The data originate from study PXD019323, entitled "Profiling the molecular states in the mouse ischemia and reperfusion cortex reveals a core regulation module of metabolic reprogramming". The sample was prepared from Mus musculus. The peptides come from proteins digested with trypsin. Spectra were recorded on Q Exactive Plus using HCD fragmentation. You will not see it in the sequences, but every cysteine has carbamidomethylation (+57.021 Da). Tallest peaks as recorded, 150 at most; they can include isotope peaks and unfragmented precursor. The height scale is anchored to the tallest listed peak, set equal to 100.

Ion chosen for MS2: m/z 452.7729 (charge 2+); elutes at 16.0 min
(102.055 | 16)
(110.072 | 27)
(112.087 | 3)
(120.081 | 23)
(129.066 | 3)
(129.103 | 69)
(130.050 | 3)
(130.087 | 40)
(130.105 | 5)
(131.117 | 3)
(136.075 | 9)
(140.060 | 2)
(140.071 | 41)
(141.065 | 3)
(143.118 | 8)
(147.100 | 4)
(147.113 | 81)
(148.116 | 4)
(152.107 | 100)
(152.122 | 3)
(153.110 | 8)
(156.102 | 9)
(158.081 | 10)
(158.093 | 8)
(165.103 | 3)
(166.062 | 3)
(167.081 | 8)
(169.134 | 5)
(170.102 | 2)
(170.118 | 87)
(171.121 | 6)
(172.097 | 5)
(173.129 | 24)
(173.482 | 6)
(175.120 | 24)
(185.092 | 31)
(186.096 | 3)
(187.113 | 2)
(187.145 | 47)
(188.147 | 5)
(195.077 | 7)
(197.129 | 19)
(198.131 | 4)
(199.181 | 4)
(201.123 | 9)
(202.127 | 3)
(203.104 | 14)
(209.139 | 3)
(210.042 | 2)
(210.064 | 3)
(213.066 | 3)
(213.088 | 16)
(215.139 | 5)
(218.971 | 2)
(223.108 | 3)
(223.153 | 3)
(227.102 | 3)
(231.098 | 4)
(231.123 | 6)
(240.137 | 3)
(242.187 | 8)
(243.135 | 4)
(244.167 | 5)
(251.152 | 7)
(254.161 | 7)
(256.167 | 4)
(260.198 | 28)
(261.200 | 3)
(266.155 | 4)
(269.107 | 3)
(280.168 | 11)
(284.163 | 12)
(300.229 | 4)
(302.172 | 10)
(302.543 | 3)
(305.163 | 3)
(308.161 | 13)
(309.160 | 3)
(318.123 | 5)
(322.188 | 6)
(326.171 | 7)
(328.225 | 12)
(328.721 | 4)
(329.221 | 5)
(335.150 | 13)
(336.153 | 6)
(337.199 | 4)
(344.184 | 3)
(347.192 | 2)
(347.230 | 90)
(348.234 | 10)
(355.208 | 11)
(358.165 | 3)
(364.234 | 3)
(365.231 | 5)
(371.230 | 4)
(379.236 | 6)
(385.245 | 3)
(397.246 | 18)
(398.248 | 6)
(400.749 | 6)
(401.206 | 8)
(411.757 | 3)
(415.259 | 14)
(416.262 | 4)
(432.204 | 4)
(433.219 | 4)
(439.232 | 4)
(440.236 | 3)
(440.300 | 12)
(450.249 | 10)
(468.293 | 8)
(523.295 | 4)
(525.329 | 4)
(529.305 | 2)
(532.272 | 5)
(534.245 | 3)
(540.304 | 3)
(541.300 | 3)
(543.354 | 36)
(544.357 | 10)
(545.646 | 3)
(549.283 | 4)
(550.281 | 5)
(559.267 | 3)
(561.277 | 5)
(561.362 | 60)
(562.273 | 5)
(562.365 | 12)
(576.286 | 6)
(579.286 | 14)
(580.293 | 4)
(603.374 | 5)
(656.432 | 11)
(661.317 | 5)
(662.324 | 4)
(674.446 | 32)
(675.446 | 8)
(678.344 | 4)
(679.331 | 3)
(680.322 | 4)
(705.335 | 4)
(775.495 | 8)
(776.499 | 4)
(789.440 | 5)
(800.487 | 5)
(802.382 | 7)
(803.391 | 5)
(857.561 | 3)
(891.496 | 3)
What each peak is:
147.113,y(1)
260.198,y(2)
347.230,y(3)
561.362,y(4)
674.446,y(5)
775.495,y(6)
231.098,b(2)
344.184,b(3)
129.103,y(1)-H2O
130.087,y(1)-NH3
242.187,y(2)-H2O
329.221,y(3)-H2O
543.354,y(4)-H2O
656.432,y(5)-H2O
328.721,y(5)-H2O 2+
213.088,b(2)-H2O
326.171,b(3)-H2O
540.304,b(4)-H2O
102.055,a(1)
203.104,a(2)
397.246,internal-LK(hib)S-H2O
415.259,internal-LK(hib)S
130.105,y(1)-H2O iso1
148.116,y(1) iso1
261.200,y(2) iso1
348.234,y(3) iso1
398.248,internal-LK(hib)S-H2O iso1
416.262,internal-LK(hib)S iso1
544.357,y(4)-H2O iso1
562.365,y(4) iso1
675.446,y(5) iso1
776.499,y(6) iso1
Likeliest peptide: ETLK(hib)SLK (strong)
Calculated mass: 903.5277 Da
Explained intensity: 40%
Backbone bonds with an ion: 6 of 6
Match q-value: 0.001
Measured neutral mass: 903.531 Da
Order not fixed by the main ion series: none